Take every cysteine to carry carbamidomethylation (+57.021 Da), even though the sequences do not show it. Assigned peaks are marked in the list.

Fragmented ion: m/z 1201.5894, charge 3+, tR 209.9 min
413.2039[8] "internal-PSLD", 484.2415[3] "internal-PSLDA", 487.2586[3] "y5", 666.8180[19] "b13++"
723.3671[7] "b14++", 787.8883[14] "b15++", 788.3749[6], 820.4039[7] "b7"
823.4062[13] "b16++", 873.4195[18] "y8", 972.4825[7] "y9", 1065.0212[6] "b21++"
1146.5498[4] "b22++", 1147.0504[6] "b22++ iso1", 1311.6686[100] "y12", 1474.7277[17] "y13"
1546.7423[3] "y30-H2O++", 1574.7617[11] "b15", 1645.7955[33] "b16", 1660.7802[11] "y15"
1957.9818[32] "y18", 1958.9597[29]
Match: HAHFVLDGTGPAELEAPSLDAYPEIVWEAGPSAR
Posterior probability: 0.90
Modified residues: none | Chemical formula: C163H240N42O51 | Calculated mass: 3601.7478 Da | Backbone bonds with an ion: 11 of 33 | Precursor neutral mass: 3601.746 Da

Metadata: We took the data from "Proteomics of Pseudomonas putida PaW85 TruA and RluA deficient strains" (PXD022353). Sample: Pseudomonas putida KT2440. The sample: strain: PaW85 (KT2440 isogenic); material: whole cells; genotype: rluA deletion; medium: M9 glucose + casamino acids; time: mid-log phase. enzyme=trypsin. Mass spectrometer: LTQ Orbitrap XL.